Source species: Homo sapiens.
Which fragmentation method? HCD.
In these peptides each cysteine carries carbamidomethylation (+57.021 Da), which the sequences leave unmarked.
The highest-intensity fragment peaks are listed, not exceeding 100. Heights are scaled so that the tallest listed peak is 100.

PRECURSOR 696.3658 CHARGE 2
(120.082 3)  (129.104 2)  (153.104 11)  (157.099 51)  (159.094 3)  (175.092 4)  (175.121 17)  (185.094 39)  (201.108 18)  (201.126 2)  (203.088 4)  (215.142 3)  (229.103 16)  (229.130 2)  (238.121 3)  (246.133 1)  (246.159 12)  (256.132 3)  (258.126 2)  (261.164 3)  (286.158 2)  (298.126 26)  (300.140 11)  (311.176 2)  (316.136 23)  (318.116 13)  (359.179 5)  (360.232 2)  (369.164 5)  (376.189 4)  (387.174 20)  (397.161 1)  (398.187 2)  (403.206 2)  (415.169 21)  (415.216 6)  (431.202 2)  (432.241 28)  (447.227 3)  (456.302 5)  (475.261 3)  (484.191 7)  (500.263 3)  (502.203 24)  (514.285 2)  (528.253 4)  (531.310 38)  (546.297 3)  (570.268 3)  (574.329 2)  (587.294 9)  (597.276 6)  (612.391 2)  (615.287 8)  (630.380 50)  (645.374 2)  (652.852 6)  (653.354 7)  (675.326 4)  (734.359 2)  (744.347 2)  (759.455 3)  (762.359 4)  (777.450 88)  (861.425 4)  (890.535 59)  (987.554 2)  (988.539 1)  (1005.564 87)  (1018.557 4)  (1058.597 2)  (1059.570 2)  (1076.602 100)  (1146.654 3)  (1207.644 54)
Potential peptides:
* SPMADLFVVWAR - 99%
Mods: none | Elemental formula: C65H98N16O16S | Precursor error: +7.4 ppm | Intensity explained: 94% | Bond coverage: 11 of 11 | Protein: Glutaryl-CoA dehydrogenase, mitochondrial (GCDH, Q92947) | Species: Homo sapiens | Order not shown by the fragments: none
Assignments: 175.12 y_1 +R; 246.16 y_2 +A; 432.24 y_3 +W; 531.31 y_4 +V; 630.38 y_5 +V; 777.45 y_6 +F; 890.54 y_7 +L; 1005.56 y_8 +D; 1076.60 y_9 +A; 1207.64 y_10 +M; 652.85 y_11++ +P; 185.09 b_2 +SP; 316.14 b_3 +M; 387.17 b_4 +A; 502.20 b_5 +D; 615.29 b_6 +L; 762.36 b_7 +F; 861.43 b_8 +V; 229.13 y_2-NH3; 415.22 y_3-NH3; 514.29 y_4-NH3; 987.55 y_8-H2O; 988.54 y_8-NH3; 1058.60 y_9-H2O; 1059.57 y_9-NH3; 298.13 b_3-H2O; 369.16 b_4-H2O; 484.19 b_5-H2O; 597.28 b_6-H2O; 744.35 b_7-H2O; 157.10 a_2; 359.18 a_4; 587.29 a_6; 734.36 a_7; 175.09 int MA-CO; 201.11 int PM-CO; 203.09 int MA; 229.10 int PM; 258.13 int WA; 261.16 int LF; 286.16 int VW; 300.14 int PMA; 318.12 int MAD; 360.23 int LFV; 376.19 int DLF; 415.17 int PMAD; 431.20 int MADL; 447.23 int ADLF; 475.26 int DLFV; 528.25 int PMADL; 675.33 int PMADLF; 120.08 Imm-F; 159.09 Imm-W; 653.35 y_11++ 13C